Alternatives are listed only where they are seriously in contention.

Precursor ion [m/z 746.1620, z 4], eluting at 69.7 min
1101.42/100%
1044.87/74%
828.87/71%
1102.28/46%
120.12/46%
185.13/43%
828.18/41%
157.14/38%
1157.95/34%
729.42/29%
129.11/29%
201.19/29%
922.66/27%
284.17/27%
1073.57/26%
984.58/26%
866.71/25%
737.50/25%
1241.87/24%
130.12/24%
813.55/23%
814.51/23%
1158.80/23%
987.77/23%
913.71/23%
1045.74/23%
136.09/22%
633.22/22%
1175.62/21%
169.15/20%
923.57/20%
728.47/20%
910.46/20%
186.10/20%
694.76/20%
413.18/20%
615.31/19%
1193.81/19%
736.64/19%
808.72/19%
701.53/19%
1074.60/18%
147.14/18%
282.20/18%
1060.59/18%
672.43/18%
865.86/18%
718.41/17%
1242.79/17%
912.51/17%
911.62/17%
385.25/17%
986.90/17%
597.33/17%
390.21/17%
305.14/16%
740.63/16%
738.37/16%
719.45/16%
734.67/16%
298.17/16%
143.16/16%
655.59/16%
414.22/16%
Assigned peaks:
- y(1)-H2O, 129.11
- y(1), 147.14
- a(2), 157.14
- b(2), 185.13
- b(3), 284.17
- b(4), 385.25
- b(6), 597.33
- y(19)+++, 734.67
- b(14)++, 740.63
- y(14)++, 808.72
- y(22)+++, 828.18
- y(15)++, 865.86
- y(16)++, 922.66
- y(17)++, 986.90
- y(18)++, 1044.87
- y(19)++, 1101.42
- y(20)++, 1157.95
- y(22)++, 1241.87
Peptide candidates:
- LAVTDPAILDELDIDEKTKETLLANIK | 99%
PTMs: none
Chemical formula: C132H225N31O46
Calculated mass: 2980.6220 Da
Precursor error: -1.0 ppm
Bonds covered: 14 of 26
From protein: Eukaryotic translation initiation factor 2 subunit 1 (A0A913WTE2)
Organism: Exaiptasia diaphana
Order not fixed by the main ion series: L1-A2, D15-I26

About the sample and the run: Species of origin: Exaiptasia diaphana. Sample details: material: host tissue fraction (symbionts removed). Cleaved with trypsin. Precursors were fragmented using HCD; instrument: Orbitrap Fusion Lumos. The fragment scans are low resolution (about ±0.5 m/z).